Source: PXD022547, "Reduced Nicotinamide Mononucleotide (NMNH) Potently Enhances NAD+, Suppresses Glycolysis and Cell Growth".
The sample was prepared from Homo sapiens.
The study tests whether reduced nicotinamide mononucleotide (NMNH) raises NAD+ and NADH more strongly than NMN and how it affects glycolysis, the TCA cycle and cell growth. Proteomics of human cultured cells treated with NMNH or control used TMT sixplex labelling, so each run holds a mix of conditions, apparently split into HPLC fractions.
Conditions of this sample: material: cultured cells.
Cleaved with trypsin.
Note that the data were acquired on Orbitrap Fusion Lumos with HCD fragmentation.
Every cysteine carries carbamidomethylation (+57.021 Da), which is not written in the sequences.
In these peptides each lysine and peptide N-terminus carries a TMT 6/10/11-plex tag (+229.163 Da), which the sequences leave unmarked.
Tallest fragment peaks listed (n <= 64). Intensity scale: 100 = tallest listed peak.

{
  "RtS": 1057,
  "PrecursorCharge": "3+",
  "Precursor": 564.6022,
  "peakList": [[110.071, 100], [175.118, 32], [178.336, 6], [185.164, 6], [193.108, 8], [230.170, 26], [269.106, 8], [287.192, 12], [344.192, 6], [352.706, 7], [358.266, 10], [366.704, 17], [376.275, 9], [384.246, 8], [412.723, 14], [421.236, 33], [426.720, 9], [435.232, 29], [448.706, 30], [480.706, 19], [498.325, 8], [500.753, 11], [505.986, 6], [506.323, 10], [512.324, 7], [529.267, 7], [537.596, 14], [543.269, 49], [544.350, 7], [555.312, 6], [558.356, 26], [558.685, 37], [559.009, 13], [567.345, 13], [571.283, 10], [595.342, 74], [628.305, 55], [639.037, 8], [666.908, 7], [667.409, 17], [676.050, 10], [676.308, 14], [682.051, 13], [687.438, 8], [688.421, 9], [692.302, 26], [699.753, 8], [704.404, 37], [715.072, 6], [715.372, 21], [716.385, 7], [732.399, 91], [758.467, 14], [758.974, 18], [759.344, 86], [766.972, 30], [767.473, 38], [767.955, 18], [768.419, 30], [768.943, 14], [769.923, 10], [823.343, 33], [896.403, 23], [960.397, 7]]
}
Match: GPPNHHMGPM[Oxidation]SER
Confidence: very likely
Modified residues: oxidation on M10
Molecular formula: C67[13C]4H111N22[15N]O21S2
Calculated monoisotopic mass: 1690.7871 Da
Source protein: pre-mRNA 3' end processing protein WDR33 (WDR33, Q9C0J8)
Organism: Homo sapiens
Neutral mass: 1690.785 Da
Order not shown by the fragments: P3-N4, P9-E12
Ions assigned: 110.071 = immonium H, 175.118 = y1, 230.170 = tag ion, 269.106 = int(HM), 287.192 = b1, 366.704 = b5++, 384.246 = b2, 426.720 = b6-NH3++, 435.232 = b6++, 448.706 = y8-CH4SO++, 480.706 = y8++, 500.753 = b7++, 529.267 = b8++, 543.269 = parent-CH4SO+++, 567.345 = a4, 571.283 = y5-CH4SO, 595.342 = b4, 628.305 = y6-CH4SO, 692.302 = y6, 704.404 = a5, 715.372 = b5-NH3, 732.399 = b5, 759.344 = b12++, 823.343 = y7, 896.403 = y8-CH4SO, 960.397 = y8